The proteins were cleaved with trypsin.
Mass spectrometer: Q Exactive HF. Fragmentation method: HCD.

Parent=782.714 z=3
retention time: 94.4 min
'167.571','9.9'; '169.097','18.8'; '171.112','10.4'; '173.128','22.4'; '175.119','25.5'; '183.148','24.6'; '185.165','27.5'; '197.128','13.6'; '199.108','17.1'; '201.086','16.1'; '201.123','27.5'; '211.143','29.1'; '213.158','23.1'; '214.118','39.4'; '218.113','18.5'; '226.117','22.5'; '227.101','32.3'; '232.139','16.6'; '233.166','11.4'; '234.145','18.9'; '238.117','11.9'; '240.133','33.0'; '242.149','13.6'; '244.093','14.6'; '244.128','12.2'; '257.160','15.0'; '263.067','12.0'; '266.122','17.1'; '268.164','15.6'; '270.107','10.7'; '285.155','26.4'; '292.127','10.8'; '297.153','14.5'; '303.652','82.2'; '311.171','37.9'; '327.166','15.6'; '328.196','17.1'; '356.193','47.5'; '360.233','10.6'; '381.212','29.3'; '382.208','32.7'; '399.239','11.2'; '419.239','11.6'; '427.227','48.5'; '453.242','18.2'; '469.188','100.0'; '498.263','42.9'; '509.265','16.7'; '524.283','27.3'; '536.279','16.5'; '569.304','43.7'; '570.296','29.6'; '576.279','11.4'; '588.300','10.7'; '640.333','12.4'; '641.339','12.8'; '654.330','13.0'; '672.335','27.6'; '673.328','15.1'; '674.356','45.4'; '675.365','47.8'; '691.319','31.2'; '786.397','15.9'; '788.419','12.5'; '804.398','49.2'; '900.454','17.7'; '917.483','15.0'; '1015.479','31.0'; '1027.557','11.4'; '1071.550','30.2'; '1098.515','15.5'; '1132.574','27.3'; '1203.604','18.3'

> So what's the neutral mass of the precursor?
2345.120 Da, calculated as (m/z − 1.00728) × 3.

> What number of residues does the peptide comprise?
Its length is 21 residues.

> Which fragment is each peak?
  804.398 b8
  311.171 b4
  691.319 b7
  1015.479 y8
  1071.550 b11
  381.212 y3
  672.335 y5
  234.145 y2
  900.454 y7
  509.265 y4
  536.279 b11++
  786.397 b8-H2O
  1098.515 y9-CH4SO
  654.330 y5-H2O
  576.279 b6

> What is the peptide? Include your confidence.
{"PGGVHQDLPLGLM(ox)DDIYQFSK": 0.99}

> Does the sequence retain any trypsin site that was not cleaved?
Zero.

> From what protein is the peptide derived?
NADH dehydrogenase [ubiquinone] iron-sulfur protein 2, mitochondrial (NDUFS2, O75306, Homo sapiens), residues 229 to 249.

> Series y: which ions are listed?
y2, y3, y4, y5, y7 and y8.

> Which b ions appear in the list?
b4, b6, b7, b8 and b11.